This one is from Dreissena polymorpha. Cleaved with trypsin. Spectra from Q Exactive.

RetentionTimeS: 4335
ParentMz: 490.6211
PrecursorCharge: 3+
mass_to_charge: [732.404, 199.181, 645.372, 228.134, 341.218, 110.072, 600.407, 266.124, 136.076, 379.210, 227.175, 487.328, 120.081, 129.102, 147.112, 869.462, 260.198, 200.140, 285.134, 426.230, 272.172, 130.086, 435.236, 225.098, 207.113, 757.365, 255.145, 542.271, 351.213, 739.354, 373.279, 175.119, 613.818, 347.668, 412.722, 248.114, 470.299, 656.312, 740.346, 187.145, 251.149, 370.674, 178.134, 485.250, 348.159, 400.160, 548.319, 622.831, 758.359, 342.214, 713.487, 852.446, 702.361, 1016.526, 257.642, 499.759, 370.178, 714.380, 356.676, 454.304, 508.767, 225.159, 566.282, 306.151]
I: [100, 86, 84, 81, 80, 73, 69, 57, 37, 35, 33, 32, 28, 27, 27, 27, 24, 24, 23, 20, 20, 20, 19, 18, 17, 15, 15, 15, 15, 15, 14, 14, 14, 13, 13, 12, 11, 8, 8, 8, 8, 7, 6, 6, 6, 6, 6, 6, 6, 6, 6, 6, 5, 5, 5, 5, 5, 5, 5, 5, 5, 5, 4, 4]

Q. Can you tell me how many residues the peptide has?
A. Residue count: 13.

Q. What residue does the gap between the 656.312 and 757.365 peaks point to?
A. The spacing of 101.053 matches threonine (T), whose residue mass is 101.048.

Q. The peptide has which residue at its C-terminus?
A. K (lysine).

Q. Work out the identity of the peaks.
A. 147.11 is y_1; 260.20 is y_2; 373.28 is y_3; 187.15 is y_3²⁺; 487.33 is y_4; 600.41 is y_5; 713.49 is y_6; 266.12 is b_3; 379.21 is b_4; 542.27 is b_5; 656.31 is b_6; 757.37 is b_7; 129.10 is y_1-H2O; 130.09 is y_1-NH3; 470.30 is y_4-NH3; 248.11 is b_3-H2O; 739.35 is b_7-H2O; 740.35 is b_7-NH3; 370.18 is b_7-H2O²⁺; 370.67 is b_7-NH3²⁺; 852.45 is b_8-H2O; 351.21 is a_4; 341.22 is int. LIN; 454.30 is int. LINL; 485.25 is int. AHIY; 110.07 is imm(H); 136.08 is imm(Y)

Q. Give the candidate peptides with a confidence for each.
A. {"GAHIYNTLINLIK": "very strong"}
Probably mixed in: ILLDFHSPYLPR [z=3] - 175.12 is y_1; 227.18 is b_2; 272.17 is y_2; 548.32 is y_4; 645.37 is y_5; 732.40 is y_6; 869.46 is y_7; 1016.53 is y_8